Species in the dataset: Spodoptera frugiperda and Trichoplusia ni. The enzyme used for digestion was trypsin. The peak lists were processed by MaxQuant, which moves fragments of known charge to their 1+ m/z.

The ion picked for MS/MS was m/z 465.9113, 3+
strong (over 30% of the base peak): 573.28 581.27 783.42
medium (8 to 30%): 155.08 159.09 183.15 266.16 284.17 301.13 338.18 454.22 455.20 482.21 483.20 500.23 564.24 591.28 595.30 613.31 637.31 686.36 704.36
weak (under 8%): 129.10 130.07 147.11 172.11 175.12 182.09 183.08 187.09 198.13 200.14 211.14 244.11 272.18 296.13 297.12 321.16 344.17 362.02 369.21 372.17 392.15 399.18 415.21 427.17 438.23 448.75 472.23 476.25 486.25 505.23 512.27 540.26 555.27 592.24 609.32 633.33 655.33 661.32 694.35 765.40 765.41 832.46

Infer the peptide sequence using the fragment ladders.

Charge 3+ and m/z 465.9113 put the neutral mass of the precursor at 1394.712 Da.

From the C-terminus, the y series, with water plus one proton (19.018) as its origin:
y1 147.11: +128.09 = K
y2 284.17: +137.06 = H
y3 415.21: +131.04 = M
y4 486.25: +71.04 = A
y5 573.28: +87.03 = S
y6 686.36: +113.08 = L/I
y7 783.42: +97.06 = P
Remaining mass between the last y ion and MH+: 612.30 = unidentified residues

b ions in order from the N-terminus, measured from a proton (1.007):
b 500.23: +499.22 = unidentified residues
b 613.31: +113.08 = L/I

Together the steps give (499.22 Da)LPLSAMHK, with each open stretch written as its mass. Leu and Ile weigh the same, so both are written L.

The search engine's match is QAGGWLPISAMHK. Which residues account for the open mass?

- QAGGW: calculated 499.218, observed 499.22
Total: 1394.713 Da calculated, 1394.712 Da from the precursor.

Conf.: very high, 99%
Ions assigned:
  783.42 y7
  573.28 y5
  686.36 y6
  595.30 b6-H2O
  483.20 b5-NH3
  183.15 int. LP-CO
  159.09 imm(W)
  284.17 y2
  482.21 b5-H2O
  613.31 b6
  301.13 int. GGW
  500.23 b5
  637.31 int. PISAMH
  266.16 y2-H2O
  415.21 y3
  427.17 int. SAMH
  472.23 a5
  211.14 int. LP
  183.08 b2-NH3
  486.25 y4
  296.13 b4-H2O
  129.10 y1-H2O
  372.17 int. AGGW
  765.41 y7-H2O
  555.27 y5-H2O
  244.11 int. GW
  369.21 int. PISA
  448.75 y8++
  297.12 b4-NH3
  172.11 a2
  147.11 y1
  182.09 b2-H2O